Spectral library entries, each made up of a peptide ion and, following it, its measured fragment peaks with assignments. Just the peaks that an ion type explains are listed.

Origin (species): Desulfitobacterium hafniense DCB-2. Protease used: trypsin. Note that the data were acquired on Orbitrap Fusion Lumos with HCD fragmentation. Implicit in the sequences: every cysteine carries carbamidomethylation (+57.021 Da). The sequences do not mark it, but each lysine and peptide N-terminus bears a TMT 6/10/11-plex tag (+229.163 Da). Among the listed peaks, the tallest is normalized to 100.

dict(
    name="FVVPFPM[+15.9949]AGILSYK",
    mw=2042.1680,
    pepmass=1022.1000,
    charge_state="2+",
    mass=[120.082, 230.172, 245.097, 349.246, 373.155, 376.278, 377.242, 448.315, 476.311, 539.343, 547.384, 575.380, 626.376, 739.460, 791.509, 819.502, 852.538, 909.566, 980.605, 990.103, 1160.694, 1224.691, 1307.763, 1404.817, 1468.827],
    intensity=[3, 41, 5, 21, 5, 18, 71, 25, 100, 17, 17, 67, 28, 20, 7, 8, 4, 16, 6, 6, 35, 4, 8, 26, 4],
    label=["imm F", "tag ion", "internal PM[+15.9949]", "a1", "internal PM[+15.9949]AG", "y1", "b1", "a2", "b2", "y2", "a3", "b3", "y3", "y4", "a5", "b5", "y5", "y6", "y7", "precursor-CH4SO++", "y9-CH4SO", "y9", "y10-CH4SO", "y11-CH4SO", "y11"]
)
Reliability: firm

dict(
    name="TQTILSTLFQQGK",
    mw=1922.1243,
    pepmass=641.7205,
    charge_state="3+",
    mass=[101.071, 120.081, 187.145, 215.140, 230.171, 257.126, 272.669, 276.136, 314.207, 331.220, 376.278, 404.194, 410.235, 433.300, 459.280, 532.333, 542.317, 543.349, 544.333, 560.328, 561.360, 645.418, 655.402, 671.407, 672.393, 673.412, 689.419, 758.501, 786.497, 819.461, 836.488, 855.519, 873.530, 946.583, 949.571, 950.578, 956.567, 974.578, 1059.667, 1069.650, 1087.662, 1206.733, 1234.730],
    intensity=[5, 43, 6, 3, 32, 3, 3, 14, 4, 6, 20, 2, 2, 100, 11, 5, 16, 5, 19, 61, 63, 10, 6, 7, 28, 90, 31, 3, 44, 4, 28, 23, 22, 5, 3, 3, 54, 25, 3, 13, 10, 2, 3],
    label=["imm Q", "imm F", "internal TI-CO", "internal TI", "tag ion", "internal QQ", "y3-NH3++", "internal FQ", "internal ILS", "b1", "y1", "internal FQQ", "y5-NH3++", "y2", "b2", "a3", "b3-H2O", "y3-H2O", "y3-NH3", "b3", "y3", "a4", "b4-H2O", "y4-H2O", "y4-NH3", "b4", "y4", "a5", "b5", "y5-NH3", "y5", "b6-H2O", "b6", "a7", "y6", "y6 13C", "b7-H2O", "b7", "a8", "b8-H2O", "b8", "a9", "b9"]
)
Reliability: firm

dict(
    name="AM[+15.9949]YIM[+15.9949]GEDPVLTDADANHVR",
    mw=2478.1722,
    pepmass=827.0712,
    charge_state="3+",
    mass=[110.072, 136.077, 159.078, 169.135, 175.120, 185.094, 187.073, 197.130, 205.066, 209.141, 213.089, 217.084, 230.172, 237.136, 252.111, 273.215, 274.190, 284.090, 301.210, 302.101, 312.158, 323.149, 334.110, 351.180, 384.248, 394.223, 411.250, 448.247, 449.137, 508.267, 525.293, 547.312, 579.304, 583.316, 596.331, 611.311, 660.397, 694.332, 696.401, 711.359, 724.395, 765.368, 782.396, 807.434, 864.456, 871.432, 880.396, 897.424, 928.453, 980.461, 981.446, 993.499, 998.471, 1057.497, 1093.544, 1094.532, 1108.525, 1111.556, 1172.524, 1210.625, 1307.678],
    intensity=[14, 19, 8, 65, 34, 10, 16, 29, 14, 5, 8, 6, 22, 7, 8, 6, 13, 6, 21, 15, 9, 12, 7, 6, 21, 15, 14, 49, 16, 10, 11, 40, 11, 36, 91, 79, 40, 9, 27, 17, 79, 8, 70, 22, 8, 28, 9, 47, 9, 8, 12, 20, 100, 9, 8, 11, 79, 95, 50, 14, 28],
    label=["imm H", "imm Y", "internal GE-CO", "internal PV-CO", "y1", "internal DP-CO", "internal GE", "internal PV", "internal M[+15.9949]G", "internal HV-CO", "internal DP", "internal TD", "tag ion", "internal HV", "internal NH", "a1", "y2", "internal GED-H2O", "b1", "internal GED", "internal DPV", "internal ANH", "internal M[+15.9949]GE", "internal NHV", "b2-CH4SO", "y3-NH3", "y3", "b2", "internal M[+15.9949]GED", "y4-NH3", "y4", "b3-CH4SO", "y5-NH3", "a3", "y5", "b3", "b4-CH4SO", "y6-NH3", "a4", "y6", "b4", "y7-NH3", "y7", "b5-CH4SO", "b6-CH4SO", "b5", "y8-NH3", "y8", "b6", "y9-H2O", "y9-NH3", "b7-CH4SO", "y9", "b7", "y10-H2O", "y10-NH3", "b8-CH4SO", "y10", "b8", "y11", "y12"]
)
Reliability: firm